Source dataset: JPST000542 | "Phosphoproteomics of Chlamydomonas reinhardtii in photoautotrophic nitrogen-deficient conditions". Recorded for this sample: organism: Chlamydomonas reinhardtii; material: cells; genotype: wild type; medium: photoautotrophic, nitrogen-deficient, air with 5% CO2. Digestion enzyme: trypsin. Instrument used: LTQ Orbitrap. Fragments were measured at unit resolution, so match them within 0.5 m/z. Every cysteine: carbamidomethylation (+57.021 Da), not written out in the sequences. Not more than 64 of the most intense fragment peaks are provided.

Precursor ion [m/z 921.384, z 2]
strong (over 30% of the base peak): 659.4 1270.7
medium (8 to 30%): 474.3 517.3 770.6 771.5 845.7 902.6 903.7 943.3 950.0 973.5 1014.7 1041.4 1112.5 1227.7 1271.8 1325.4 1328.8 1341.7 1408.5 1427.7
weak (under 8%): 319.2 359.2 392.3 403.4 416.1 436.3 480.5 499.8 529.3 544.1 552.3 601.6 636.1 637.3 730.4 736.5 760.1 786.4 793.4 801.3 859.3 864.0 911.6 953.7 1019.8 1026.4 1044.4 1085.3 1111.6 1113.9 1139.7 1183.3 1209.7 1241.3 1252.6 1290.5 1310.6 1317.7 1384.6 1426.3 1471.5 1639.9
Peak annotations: y3 (319.2), y4 (416.1), y5 (517.3), y7 (659.4), y8 (730.4), y9 (801.3), y10 (902.6), y11 (973.5), y14 (1270.7), y15 (1341.7), b10 (1041.4), b11 (1112.5), b12 (1183.3), y14-18 (1252.6), y17-98^2+ (770.6), b4-98 (403.4), b5-98 (474.3), b10-98 (943.3), b15-18 (1408.5), y10 13C (903.7), y14 13C (1271.8)
Peptide candidates:
1) GM[Oxidation]S[Phospho]EAPEAATAAAATPDGK [almost certain, 99%]
PTMs: oxidation on M2 and phosphorylation on S3
Formula: C71H117N20O33PS
Monoisotopic mass: 1840.7550 Da
Intensity explained: 53%
Bonds covered: 10 of 18
Neutral mass: 1840.753 Da
Residues the ladder does not order: G1-E4, P6-A8, D17-K19